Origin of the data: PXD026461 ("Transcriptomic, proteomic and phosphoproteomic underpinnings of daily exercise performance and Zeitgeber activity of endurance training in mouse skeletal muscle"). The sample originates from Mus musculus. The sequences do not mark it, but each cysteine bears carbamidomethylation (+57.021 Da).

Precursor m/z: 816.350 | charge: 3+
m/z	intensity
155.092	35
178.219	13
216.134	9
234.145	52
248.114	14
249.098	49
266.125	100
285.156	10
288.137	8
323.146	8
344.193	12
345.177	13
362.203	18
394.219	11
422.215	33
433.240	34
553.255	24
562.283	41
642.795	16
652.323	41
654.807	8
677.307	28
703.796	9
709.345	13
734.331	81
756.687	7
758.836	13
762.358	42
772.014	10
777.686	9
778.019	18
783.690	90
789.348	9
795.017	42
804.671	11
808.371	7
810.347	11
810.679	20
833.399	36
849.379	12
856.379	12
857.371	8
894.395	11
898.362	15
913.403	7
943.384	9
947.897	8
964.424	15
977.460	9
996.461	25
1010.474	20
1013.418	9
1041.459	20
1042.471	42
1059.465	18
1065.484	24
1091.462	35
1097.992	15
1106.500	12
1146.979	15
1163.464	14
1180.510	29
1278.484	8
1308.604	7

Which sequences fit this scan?
HQGVMVGM[Oxidation]GQKDS[Phospho]YVGDEAQSK
Reliability: 99%

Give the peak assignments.
216.134	y2-H2O
234.145	y2
248.114	b2-H2O
249.098	b2-NH3
266.125	b2
285.156	int QGV
288.137	int GVM
323.146	b3
344.193	y3-H2O
345.177	y3-NH3
362.203	y3
394.219	a4
422.215	b4
433.240	y4
553.255	b5
562.283	y5
642.795	b12++
652.323	b6
654.807	y12-H3PO4++
677.307	y6
703.796	y12++
709.345	b7
734.331	y7
758.836	b14-H3PO4++
783.690	prec-H3PO4+++
795.017	prec-CH4SO+++
808.371	b15-H3PO4++
810.347	prec-H2O+++
810.679	prec-NH3+++
833.399	y8
849.379	y16-H3PO4++
856.379	b8
857.371	b8 isotope
894.395	b17-H3PO4++
898.362	y16++
913.403	b9
943.384	b17++
947.897	y17++
964.424	y18-H3PO4++
977.460	b10-CH4SO
996.461	y9
1013.418	y18++
1041.459	b10
1042.471	y20-H3PO4++
1059.465	y20-CH4SO++
1065.484	y10-H3PO4
1091.462	y20++
1106.500	y21-H3PO4++
1146.979	y21-NH3++
1163.464	y10
1180.510	y11-H3PO4
1278.484	y11
1308.604	y12-H3PO4

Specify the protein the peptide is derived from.
Actin, cytoplasmic 2 (Actg1, P63260), residues 40 to 61; it is shared, with other genes numbering 5.

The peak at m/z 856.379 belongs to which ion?
m/z: 856.379 | Ion: b8 | Description: the first 8 residues (HQGVMVGM), charge 1+

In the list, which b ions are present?
b2, b3, b4, b5, b6, b7, b8, b9, b10, b12 and b17.

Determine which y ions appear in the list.
y2, y3, y4, y5, y6, y7, y8, y9, y10, y11, y12, y16, y17, y18 and y20.